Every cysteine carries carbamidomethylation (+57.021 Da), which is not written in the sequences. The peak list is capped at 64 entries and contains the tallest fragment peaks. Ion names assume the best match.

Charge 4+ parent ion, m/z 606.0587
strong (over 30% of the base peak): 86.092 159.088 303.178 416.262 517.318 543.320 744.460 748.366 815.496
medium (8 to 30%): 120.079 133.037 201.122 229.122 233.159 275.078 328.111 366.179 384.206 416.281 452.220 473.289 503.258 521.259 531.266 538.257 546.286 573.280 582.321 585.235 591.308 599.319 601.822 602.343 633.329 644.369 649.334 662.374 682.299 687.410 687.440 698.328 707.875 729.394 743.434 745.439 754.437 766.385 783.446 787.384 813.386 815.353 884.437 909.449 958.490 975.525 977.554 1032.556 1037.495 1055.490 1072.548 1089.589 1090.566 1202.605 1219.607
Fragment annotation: 303.178 -> y3 +GAR; 416.262 -> y4 +L; 517.318 -> y5 +T; 687.410 -> y7 +GL; 601.822 -> y13²⁺; 682.299 -> b6; 909.449 -> b8 +LN; 958.490 -> y10-NH3; 748.366 -> y15-NH3²⁺; 452.220 -> b4-H2O; 120.079 -> Imm-F
Best match: EKPDDPLNYFLGGCAGGLTLGAR
ID confidence: 90%
Molecular formula: C106H165N29O34S
Precursor mass error: +10.8 ppm
Source protein: NADH dehydrogenase [ubiquinone] 1 alpha subcomplex subunit 11 (NDUFA11, Q86Y39)

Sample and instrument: This one is from Homo sapiens. Deep proteome profiling of a human induced pluripotent stem cell line by single-shot LC-MS/MS on a two-meter monolithic silica C18 capillary column without prefractionation. there are no experimental groups. Sample conditions: strain: 414C2 induced pluripotent stem cell line; material: cells. Protein cleavage by trypsin. Source instrument: TripleTOF 5600.